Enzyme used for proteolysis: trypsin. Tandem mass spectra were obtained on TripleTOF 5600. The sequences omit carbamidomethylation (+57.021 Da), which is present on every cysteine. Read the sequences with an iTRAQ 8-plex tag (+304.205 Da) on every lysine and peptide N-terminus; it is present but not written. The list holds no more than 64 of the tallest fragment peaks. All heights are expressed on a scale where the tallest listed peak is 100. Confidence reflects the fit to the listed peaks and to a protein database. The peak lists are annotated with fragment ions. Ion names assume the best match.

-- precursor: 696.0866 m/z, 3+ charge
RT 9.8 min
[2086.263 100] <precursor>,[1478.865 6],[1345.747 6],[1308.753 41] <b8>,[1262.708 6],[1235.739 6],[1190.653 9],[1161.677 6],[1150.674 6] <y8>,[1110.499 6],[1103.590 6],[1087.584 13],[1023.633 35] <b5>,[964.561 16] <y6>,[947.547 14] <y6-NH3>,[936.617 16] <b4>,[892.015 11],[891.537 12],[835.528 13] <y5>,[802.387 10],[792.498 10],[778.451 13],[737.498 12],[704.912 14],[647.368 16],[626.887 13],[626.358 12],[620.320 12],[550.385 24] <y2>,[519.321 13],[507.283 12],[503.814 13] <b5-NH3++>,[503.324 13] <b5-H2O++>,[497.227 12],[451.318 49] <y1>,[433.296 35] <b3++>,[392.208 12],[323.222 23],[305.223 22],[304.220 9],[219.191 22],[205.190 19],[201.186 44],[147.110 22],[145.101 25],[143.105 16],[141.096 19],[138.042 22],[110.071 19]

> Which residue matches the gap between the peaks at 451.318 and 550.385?
It works out to 99.067, which fits valine (V) (residue mass 99.068).

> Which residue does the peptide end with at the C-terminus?
The residue is lysine (K).

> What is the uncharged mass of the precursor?
2085.238 Da, the result of (m/z minus 1.00728) times 3.

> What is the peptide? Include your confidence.
KGAASVEGVEVK (very high, 99%)

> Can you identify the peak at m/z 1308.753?
Peak m/z 1308.753 -> b8: the first 8 residues (KGAASVEG), charge 1+.

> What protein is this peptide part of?
NAD(P)H dehydrogenase (quinone) (Ahy_B08g093021, A0A444Y536), residues 14 to 25.

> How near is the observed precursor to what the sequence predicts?
With a calculated m/z of 696.0927, the error comes to -8.7 ppm.